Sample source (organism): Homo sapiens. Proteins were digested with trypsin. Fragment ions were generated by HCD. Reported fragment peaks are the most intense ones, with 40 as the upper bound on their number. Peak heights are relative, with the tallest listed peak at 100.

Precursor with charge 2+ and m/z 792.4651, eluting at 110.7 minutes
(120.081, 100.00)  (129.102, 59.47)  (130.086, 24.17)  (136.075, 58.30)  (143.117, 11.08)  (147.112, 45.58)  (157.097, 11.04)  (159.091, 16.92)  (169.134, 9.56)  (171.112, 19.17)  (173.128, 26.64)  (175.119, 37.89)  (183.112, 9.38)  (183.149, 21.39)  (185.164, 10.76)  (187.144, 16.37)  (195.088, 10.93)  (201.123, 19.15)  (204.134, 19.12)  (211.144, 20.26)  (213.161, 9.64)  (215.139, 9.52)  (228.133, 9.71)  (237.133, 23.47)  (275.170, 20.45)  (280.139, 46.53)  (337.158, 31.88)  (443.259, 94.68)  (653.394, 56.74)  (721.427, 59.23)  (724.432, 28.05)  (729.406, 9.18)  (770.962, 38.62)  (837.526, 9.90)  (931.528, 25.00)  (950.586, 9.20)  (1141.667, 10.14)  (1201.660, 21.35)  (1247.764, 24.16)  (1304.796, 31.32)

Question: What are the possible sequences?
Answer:
#1 [Carbamyl]-VHGPLSLLAPLPAAGK | 99%

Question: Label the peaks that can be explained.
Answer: 129.102 y1-H2O | 130.086 y1-NH3 | 147.112 y1 | 173.128 int(LS-CO) | 183.112 int(LS-H2O) | 183.149 int(PL-CO) | 195.088 int(HG) | 201.123 int(LS) | 204.134 y2 | 211.144 int(PL) | 275.170 y3 | 280.139 b2 | 337.158 b3 | 443.259 y5 | 653.394 y7 | 721.427 y15²⁺ | 724.432 y8 | 729.406 b7-H2O | 931.528 b9 | 1141.667 b11 | 1247.764 y13 | 1304.796 y14

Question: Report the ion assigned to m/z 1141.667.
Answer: The signal at m/z 1141.667 is annotated b11: the first 11 residues (VHGPLSLLAPL), charge 1+.

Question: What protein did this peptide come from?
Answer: Zinc finger protein 579 (ZNF579, Q8NAF0), residues 319 to 334.

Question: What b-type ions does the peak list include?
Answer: b2, b3, b9 and b11.